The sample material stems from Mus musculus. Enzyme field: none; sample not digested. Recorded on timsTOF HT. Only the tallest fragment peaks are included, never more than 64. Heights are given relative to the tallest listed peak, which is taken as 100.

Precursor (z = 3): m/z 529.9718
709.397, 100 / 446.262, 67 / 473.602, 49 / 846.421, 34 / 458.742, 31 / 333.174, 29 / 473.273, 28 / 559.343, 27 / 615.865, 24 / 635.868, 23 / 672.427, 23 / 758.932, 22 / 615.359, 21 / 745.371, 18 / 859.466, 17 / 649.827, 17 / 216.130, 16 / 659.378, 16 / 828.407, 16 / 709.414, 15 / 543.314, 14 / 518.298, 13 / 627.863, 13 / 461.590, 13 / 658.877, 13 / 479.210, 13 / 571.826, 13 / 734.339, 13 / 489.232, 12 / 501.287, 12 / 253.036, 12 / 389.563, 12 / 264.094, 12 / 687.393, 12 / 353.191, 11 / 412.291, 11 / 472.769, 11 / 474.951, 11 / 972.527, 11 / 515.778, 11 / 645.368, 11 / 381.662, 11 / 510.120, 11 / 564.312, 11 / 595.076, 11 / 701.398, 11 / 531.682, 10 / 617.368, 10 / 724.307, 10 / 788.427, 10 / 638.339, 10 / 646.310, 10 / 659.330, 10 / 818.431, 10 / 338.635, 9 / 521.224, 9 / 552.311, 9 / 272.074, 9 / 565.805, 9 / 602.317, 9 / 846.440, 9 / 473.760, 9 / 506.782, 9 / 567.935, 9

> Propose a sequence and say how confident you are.
AVTSKGDKELLIGKE - 0.99

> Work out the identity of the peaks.
ion	m/z
y3	333.174
int. LIGK	412.291
y4	446.262
b9 2+	458.742
y5	559.343
b11 2+	571.826
y11 2+	615.359
y11 2+ isotope	615.865
y12 2+	658.877
b7	659.330
y12 2+ isotope	659.378
y6	672.427
y13 2+	709.397
y14 2+	758.932

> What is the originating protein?
Fibrinogen alpha chain (Fga, E9PV24), residues 380 to 394 (not unique: other genes encoding it, 1).

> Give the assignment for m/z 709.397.
m/z: 709.397 | Ion: y13 2+ | Description: the last 13 residues (TSKGDKELLIGKE), charge 2+